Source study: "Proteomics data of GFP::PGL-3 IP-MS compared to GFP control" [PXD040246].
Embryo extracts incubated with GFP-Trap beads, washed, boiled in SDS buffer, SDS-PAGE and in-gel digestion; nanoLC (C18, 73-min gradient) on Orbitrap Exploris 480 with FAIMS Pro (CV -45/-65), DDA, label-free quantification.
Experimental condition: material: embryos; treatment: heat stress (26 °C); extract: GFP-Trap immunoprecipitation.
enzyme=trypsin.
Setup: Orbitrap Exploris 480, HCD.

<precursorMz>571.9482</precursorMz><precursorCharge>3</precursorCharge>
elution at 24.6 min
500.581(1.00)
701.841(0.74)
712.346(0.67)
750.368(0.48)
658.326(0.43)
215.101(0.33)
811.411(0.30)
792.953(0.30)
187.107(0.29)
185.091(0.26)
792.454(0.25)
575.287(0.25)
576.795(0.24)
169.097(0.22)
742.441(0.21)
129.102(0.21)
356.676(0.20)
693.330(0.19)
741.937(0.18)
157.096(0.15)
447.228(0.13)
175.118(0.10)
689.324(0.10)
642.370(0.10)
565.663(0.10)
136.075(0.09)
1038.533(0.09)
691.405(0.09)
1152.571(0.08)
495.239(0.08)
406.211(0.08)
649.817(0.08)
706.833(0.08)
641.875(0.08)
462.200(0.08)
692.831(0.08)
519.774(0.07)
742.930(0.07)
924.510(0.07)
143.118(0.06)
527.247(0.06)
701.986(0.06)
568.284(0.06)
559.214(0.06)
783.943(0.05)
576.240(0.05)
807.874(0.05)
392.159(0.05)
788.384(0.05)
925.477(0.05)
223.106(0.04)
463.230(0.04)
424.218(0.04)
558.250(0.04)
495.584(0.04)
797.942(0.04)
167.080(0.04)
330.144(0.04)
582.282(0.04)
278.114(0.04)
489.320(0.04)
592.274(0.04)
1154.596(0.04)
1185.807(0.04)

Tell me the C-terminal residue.
Residue: arginine (R).

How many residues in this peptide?
15 residues long.

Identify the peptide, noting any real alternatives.
* VDPSYNNLVHQNASR [firm, 99%]

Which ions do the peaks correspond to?
136.075 (immonium Y) | 157.096 (int(PS-CO)) | 167.080 (int(PS-H2O)) | 175.118 (y1) | 185.091 (int(PS)) | 187.107 (a2) | 215.101 (b2) | 278.114 (int(YN)) | 356.676 (y6 2+) | 406.211 (y7 2+) | 447.228 (y4) | 500.581 (y13 3+) | 519.774 (y9 2+) | 568.284 (y10-NH3 2+) | 575.287 (y5) | 576.240 (int(PSYNN)) | 576.795 (y10 2+) | 649.817 (y11-NH3 2+) | 658.326 (y11 2+) | 689.324 (int(PSYNNL)) | 692.831 (y12-H2O 2+) | 693.330 (y12-NH3 2+) | 701.841 (y12 2+) | 712.346 (y6) | 750.368 (y13 2+) | 807.874 (y14 2+) | 811.411 (y7) | 1038.533 (y9)